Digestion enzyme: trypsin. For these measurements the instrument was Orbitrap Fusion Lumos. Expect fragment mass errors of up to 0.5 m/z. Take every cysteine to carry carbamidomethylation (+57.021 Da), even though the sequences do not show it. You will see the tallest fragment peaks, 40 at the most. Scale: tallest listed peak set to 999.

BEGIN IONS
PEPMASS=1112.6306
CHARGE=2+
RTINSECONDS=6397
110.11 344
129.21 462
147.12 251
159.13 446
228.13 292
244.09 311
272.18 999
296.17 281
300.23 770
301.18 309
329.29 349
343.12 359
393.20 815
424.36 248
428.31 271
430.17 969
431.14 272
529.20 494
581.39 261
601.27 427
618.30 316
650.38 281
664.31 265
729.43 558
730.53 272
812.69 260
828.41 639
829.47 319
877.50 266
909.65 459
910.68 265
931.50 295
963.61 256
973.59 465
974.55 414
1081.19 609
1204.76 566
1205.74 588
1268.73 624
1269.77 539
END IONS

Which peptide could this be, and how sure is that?
WIWDQVKPVVPLLSAVM(+15.99)VK [99%]

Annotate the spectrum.
272.18 (a2), 393.20 (y3), 300.23 (b2), 828.41 (b6), 1268.73 (y12), 729.43 (b5), 1269.77 (y12 13C), 973.59 (y9), 601.27 (b4), 829.47 (b6 13C), 228.13 (y2-18), 650.38 (y6), 730.53 (b5 13C), 812.69 (y15^2), 147.12 (y1)

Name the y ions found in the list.
y1, y3, y6, y9, y12 and y15.

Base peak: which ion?
Peak m/z 272.18 -> a2: the first 2 residues (WI), charge 1+, minus CO.

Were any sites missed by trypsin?
Zero missed sites.

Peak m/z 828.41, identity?
For m/z 828.41, the assignment is b6: the first 6 residues (WIWDQV), charge 1+.